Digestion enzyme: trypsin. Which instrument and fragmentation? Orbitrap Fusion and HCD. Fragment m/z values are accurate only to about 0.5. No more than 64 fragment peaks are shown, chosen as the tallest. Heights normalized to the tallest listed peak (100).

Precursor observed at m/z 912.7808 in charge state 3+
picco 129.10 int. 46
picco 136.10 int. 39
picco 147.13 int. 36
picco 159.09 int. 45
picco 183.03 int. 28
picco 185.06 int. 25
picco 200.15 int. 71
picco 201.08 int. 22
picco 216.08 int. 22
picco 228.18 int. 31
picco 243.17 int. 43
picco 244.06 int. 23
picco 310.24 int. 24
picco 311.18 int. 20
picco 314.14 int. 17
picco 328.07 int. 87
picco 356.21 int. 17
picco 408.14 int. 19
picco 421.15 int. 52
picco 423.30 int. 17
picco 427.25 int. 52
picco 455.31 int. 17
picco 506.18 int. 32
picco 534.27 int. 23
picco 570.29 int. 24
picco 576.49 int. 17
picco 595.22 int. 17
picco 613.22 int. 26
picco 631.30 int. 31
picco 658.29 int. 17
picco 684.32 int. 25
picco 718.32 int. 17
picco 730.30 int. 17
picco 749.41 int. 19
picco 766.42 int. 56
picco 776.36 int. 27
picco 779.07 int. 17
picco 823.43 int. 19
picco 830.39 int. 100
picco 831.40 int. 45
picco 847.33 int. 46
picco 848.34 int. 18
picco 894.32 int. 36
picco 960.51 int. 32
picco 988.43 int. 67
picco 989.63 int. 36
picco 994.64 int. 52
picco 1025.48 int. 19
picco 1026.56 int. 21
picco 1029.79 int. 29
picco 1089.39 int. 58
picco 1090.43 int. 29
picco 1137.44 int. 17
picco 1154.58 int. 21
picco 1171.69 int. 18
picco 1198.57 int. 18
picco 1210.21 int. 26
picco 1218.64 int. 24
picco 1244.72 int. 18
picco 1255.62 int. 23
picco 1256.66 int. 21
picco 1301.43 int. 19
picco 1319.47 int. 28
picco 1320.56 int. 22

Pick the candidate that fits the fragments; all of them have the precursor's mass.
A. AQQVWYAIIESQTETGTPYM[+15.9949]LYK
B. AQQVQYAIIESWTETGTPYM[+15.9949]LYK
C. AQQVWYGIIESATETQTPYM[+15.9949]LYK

AQQVWYAIIESQTETGTPYM[+15.9949]LYK (A). Matched fragment ions of the b and y series: 16 for A, 13 for B and 10 for C.

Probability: 99%
Assigned peaks: y6 at 830.39; b3 at 328.07; b2 at 200.15; y8 at 988.43; y9 at 1089.39; b4 at 427.25; b7 at 847.33; y1-H2O at 129.10; y6 M+1 at 831.40; immonium W at 159.09; immonium Y at 136.10; b16-H2O++ at 894.32; y1 at 147.13; b8 at 960.51; y9 M+1 at 1090.43; b2-NH3 at 183.03; y11 at 1319.47; b6 at 776.36; b5 at 613.22; y4 at 570.29; y10 at 1218.64; y2 at 310.24; y11 M+1 at 1320.56; y14-H2O++ at 823.43; b7 M+1 at 848.34; y3 at 423.30; b5-H2O at 595.22